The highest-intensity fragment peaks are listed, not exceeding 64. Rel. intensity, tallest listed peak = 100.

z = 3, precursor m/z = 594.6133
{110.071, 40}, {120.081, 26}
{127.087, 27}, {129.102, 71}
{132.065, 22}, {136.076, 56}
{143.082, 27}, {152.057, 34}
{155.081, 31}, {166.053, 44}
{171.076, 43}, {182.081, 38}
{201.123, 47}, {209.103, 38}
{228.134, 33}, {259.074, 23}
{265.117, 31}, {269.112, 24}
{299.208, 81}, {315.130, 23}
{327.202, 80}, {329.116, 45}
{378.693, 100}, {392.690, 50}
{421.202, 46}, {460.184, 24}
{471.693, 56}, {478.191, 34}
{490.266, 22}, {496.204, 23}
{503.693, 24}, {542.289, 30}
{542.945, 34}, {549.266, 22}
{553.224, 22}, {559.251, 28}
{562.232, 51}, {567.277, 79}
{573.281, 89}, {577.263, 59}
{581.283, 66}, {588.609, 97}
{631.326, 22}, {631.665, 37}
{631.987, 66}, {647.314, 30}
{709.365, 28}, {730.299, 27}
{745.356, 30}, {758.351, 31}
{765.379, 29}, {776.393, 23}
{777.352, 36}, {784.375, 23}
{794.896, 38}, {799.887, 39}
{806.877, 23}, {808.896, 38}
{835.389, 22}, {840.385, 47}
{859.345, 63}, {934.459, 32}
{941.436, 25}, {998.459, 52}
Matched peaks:
- 166.053: y1 +M[+15.9949]
- 840.385: y8
- 941.436: y9 +T
- 998.459: y10 +G
- 777.352: y14(2+)
- 647.314: b5
- 784.375: b6 +H
- 392.690: b6(2+)
- 421.202: b7(2+) +G
- 765.379: b14(2+)
- 808.896: b15(2+) +S
- 776.393: y8-CH4SO
- 934.459: y10-CH4SO
- 559.251: y11-H2O(2+)
- 799.887: b15-H2O(2+)
- 201.123: a2
- 573.281: precursor-CH4SO(3+)
- 588.609: precursor-H2O(3+)
- 110.071: imm(H)
- 120.081: imm(F)
Call: DLDRFHGTSSRIGSSM[+15.9949]
Confidence: strong
Modifications: oxidation on M16
Formula: C72H116N24O27S
Calculated monoisotopic mass: 1780.8162 Da
Error: +1.0 ppm
Share of listed intensity explained: 32%
Bonds covered: 7 of 15
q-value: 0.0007
Protein: Carbamoyl-phosphate synthase [ammonia], mitochondrial (CPS1, P31327)
Protein positions: 777-792
Residues the ladder does not order: D1-L2, D3-F5, S9-S14

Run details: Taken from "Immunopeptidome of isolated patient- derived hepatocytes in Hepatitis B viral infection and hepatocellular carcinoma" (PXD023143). The sample is from Homo sapiens. These are peptides measured without any protease digest. Setup: Orbitrap Fusion Lumos, HCD.